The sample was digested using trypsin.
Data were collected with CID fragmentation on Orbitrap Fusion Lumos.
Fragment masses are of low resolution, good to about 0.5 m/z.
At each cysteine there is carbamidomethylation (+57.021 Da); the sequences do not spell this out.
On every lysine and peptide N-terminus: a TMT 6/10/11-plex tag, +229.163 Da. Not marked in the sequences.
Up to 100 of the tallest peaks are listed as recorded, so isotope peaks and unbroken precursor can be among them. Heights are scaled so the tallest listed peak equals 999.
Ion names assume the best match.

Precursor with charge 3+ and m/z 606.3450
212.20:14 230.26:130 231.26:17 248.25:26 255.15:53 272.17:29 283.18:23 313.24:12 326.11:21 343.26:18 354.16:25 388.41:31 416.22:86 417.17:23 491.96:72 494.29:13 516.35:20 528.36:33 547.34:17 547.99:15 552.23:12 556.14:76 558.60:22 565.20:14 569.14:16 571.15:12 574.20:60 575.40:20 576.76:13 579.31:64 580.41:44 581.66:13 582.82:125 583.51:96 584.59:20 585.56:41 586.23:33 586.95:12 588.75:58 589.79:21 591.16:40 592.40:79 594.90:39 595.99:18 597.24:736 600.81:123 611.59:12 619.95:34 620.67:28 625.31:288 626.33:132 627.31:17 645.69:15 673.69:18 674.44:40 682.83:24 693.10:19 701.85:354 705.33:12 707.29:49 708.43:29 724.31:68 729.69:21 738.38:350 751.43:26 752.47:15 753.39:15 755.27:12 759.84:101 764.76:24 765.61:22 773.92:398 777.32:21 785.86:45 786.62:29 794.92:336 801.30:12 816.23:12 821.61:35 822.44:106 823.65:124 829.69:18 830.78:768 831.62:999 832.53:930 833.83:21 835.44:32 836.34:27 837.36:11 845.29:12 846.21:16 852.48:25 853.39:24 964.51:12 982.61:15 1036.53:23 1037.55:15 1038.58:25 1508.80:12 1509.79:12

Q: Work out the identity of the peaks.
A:
mz,ion
272.17,y2+ +PR
528.36,y5+ +GQA
625.31,y6+ +P
491.96,y7++ +K
556.14,y8++ +Q
619.95,y9++ +Q
701.85,y10++ +Y
416.22,b1+ +W
579.31,b2+ +Y
707.29,b3+ +Q
835.44,b4+ +Q
597.24,b5++ +K
738.38,b8++ +PGQ
773.92,b9++ +A
822.44,b10++ +P
255.15,y2-NH3+
326.11,y3-NH3+
417.17,b1+ isotope
626.33,y6+ isotope
708.43,b3+ isotope

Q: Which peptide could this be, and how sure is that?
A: WYQQKPGQAPR [99%]

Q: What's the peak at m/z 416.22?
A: Assignment for m/z 416.22: b1+, i.e. the first residue (W), charge 1+.

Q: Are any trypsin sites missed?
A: None.

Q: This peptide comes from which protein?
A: Immunoglobulin kappa variable 3D-7 (IGKV3D-7, A0A0C4DH55), residues 59 to 69 (shared; other genes: 6).